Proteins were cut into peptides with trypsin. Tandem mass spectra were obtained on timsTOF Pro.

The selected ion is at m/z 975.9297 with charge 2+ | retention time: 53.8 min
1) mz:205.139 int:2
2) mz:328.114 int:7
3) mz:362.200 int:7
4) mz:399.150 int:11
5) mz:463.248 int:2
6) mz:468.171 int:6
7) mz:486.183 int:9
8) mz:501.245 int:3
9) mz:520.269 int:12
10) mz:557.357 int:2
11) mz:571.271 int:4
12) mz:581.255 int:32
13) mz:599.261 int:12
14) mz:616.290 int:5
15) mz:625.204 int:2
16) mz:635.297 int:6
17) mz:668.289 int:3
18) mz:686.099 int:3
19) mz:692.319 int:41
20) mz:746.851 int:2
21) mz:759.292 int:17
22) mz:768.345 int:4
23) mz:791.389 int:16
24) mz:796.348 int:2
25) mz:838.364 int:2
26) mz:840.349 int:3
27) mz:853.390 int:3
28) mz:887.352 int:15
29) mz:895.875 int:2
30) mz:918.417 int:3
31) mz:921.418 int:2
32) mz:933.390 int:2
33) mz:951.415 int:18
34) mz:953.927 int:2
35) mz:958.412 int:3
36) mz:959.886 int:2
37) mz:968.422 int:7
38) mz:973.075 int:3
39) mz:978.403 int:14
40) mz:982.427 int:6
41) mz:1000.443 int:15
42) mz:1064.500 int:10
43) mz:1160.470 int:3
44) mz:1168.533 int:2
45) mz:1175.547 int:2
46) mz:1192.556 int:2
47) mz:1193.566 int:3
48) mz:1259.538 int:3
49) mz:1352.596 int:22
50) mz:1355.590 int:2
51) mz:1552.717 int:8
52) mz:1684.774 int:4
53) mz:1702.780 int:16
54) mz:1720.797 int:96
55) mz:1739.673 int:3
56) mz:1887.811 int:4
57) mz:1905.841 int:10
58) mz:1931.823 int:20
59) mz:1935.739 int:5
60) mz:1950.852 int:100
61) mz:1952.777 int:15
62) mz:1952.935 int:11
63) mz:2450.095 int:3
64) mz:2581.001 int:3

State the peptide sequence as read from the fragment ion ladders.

At charge 2+, a precursor m/z of 975.9297 gives a neutral mass of 1949.845 Da.

Reading from the C-terminal end, the y series starts at water plus a proton (19.018):
y ion 362.200: +343.182 = a gap that this step does not resolve
y ion 463.248: +101.048 = T
y ion 520.269: +57.021 = G
y ion 635.297: +115.028 = D
y ion 692.319: +57.022 = G
y ion 791.389: +99.070 = V
y ion 951.415: +160.026 = C(+57.02)
y ion 1064.500: +113.085 = L/I
y ion 1192.556: +128.056 = Q
y ion 1352.596: +160.040 = C(+57.02)
y ion 1552.717: +200.121 = perhaps L/I + S, or T + V (order unknown)
y ion 1720.797: +168.080 = perhaps A + P (order unknown)
Gap from the last y ion to MH+: 230.06 = possibly D + D

Series: b; read from: N-terminus; start: a proton (1.007):
b ion 328.114: +327.107 = a gap that this step does not resolve
b ion 399.150: +71.036 = A
b ion 486.183: +87.033 = S
b ion 599.261: +113.078 = L/I
b ion 759.292: +160.031 = C(+57.02)
b ion 887.352: +128.060 = Q
b ion 1000.443: +113.091 = L/I
b ion 1160.470: +160.027 = C(+57.02)
b ion 1259.538: +99.068 = V

Between the cleavages of b 328.114 and y 1720.797, by the precursor mass: 97.05 = P

Sequence with mass gaps: [230.06 Da]PASLC(cam)QLC(cam)VGDGT[343.182 Da]. Read L as L or I.

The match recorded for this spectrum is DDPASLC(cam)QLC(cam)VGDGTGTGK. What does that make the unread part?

Gap 230.06 -> DD (230.054)
Gap 343.182 -> GTGK (343.186)
Its calculated mass is 1949.846 Da, and the precursor gives 1949.845.

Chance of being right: 99%
Fragment assignments: 362.20 y4, 463.25 y5, 520.27 y6, 635.30 y7, 692.32 y8, 791.39 y9, 951.42 y10, 1064.50 y11, 1192.56 y12, 1352.60 y13, 1552.72 y15, 1720.80 y17, 918.42 y18^2, 328.11 b3, 399.15 b4, 486.18 b5, 599.26 b6, 759.29 b7, 887.35 b8, 1000.44 b9, 1160.47 b10, 1259.54 b11, 1175.55 y12-NH3, 668.29 y13-NH3^2, 768.35 y15-NH3^2, 1702.78 y17-H2O, 468.17 b5-H2O, 581.26 b6-H2O, 982.43 b9-H2O, 571.27 a6, 1950.85 precursor, 501.25 internal-QLC(cam)V, 1193.57 y12 13C